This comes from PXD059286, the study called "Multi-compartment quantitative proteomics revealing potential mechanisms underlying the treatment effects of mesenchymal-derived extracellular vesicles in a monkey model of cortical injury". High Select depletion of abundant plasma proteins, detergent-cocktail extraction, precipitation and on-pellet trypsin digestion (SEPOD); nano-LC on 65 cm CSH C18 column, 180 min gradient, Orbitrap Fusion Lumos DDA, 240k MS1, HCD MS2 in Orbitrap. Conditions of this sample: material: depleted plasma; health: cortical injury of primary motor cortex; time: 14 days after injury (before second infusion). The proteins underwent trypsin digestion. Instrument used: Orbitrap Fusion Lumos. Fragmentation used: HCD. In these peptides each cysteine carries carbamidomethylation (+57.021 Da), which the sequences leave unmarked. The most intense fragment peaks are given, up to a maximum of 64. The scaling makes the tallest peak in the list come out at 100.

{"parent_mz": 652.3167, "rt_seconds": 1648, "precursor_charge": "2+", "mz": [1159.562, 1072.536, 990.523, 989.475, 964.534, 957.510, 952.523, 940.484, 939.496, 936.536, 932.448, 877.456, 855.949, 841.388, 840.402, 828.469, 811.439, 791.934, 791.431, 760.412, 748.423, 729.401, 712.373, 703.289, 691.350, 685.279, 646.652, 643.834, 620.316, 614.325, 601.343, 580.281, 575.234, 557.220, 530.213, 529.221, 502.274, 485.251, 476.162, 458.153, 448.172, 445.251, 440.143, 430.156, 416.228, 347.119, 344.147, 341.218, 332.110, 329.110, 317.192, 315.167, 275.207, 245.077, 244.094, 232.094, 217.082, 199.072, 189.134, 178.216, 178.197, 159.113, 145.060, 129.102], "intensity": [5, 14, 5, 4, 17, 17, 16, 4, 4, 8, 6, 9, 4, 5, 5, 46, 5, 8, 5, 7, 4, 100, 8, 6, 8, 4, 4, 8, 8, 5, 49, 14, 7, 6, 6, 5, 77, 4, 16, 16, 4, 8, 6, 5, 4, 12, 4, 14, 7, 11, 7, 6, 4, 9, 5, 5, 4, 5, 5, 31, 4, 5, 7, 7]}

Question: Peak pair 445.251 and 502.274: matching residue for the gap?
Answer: The distance between the peaks is 57.023, which fits the residue mass of glycine (G), 57.021.

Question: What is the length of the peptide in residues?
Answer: 12 residues in total.

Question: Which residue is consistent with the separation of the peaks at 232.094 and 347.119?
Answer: The step is 115.025; aspartate (D) has residue mass 115.027 and matches it.

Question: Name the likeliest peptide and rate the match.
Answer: SGSDEVQVGQQR(me)
P(correct): 0.90

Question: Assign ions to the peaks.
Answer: b2 = 145.060; y1 = 189.134; internal DE-CO = 217.082; b3 = 232.094; internal DE = 245.077; y2 = 317.192; b4-H2O = 329.110; internal SDE = 332.110; internal DEV = 344.147; b4 = 347.119; y3 = 445.251; b5-H2O = 458.153; b5 = 476.162; y4-NH3 = 485.251; y4 = 502.274; b6-H2O = 557.220; b6 = 575.234; y10++ = 580.281; y5 = 601.343; b7-H2O = 685.279; b7 = 703.289; y6-NH3 = 712.373; y6 = 729.401; y7-NH3 = 811.439; y7 = 828.469; y8-H2O = 939.496; y8-NH3 = 940.484; y8 = 957.510; y9 = 1072.536; y10 = 1159.562

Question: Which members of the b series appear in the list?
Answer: b2, b3, b4, b5, b6 and b7.

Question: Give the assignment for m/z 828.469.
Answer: The peak at m/z 828.469 is y7: the last 7 residues (VQVGQQR), charge 1+.

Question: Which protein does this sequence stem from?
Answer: Complement C3 (C3, H9EXI6), residues 1571 to 1582; the same sequence is also encoded elsewhere (other genes: 1).